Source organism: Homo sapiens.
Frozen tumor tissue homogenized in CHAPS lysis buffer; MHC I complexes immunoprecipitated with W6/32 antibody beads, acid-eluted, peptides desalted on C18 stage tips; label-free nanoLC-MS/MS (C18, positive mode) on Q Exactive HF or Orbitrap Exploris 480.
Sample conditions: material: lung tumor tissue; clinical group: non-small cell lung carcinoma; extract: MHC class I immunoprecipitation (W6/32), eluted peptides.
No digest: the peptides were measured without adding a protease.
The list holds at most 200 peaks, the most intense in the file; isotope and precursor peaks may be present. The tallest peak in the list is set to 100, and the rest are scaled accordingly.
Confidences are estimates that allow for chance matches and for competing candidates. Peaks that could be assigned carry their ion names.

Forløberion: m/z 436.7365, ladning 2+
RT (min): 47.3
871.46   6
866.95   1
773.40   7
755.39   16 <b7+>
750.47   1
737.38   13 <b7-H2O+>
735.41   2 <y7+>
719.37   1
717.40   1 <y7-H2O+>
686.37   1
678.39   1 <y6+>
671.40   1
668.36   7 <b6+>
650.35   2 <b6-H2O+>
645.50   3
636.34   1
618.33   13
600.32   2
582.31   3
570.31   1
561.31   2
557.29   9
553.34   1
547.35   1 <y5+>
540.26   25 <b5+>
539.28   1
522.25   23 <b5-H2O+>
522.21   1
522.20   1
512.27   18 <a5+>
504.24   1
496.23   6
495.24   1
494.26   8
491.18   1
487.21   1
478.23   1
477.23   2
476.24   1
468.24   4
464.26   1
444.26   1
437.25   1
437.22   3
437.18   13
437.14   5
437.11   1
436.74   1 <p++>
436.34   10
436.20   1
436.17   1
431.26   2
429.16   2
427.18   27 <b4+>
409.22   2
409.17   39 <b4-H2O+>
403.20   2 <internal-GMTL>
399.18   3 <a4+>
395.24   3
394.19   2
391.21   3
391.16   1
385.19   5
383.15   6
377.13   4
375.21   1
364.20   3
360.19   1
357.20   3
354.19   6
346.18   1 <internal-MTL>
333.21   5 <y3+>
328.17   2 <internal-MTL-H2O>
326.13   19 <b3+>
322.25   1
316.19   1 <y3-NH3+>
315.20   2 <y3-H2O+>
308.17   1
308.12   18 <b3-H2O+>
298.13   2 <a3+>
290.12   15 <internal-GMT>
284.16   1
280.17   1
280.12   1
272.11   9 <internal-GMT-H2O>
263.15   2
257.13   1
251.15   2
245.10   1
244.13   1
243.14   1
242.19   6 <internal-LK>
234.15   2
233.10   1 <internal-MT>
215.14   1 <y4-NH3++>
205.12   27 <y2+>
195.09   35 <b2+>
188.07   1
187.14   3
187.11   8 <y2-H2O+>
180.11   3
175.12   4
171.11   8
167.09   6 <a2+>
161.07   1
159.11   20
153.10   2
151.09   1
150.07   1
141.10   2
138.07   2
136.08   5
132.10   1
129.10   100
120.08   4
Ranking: {"HGMTLKSV": "99%"}
Modifications: none
Formula: C37H65N11O11S
Precursor error: -0.1 ppm
Intensity explained: 51%
Backbone bonds with an ion: 7 of 7
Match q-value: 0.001
Protein: Parafibromin (CDC73, Q6P1J9)
Residues: 316-323
Precursor neutral mass: 871.458 Da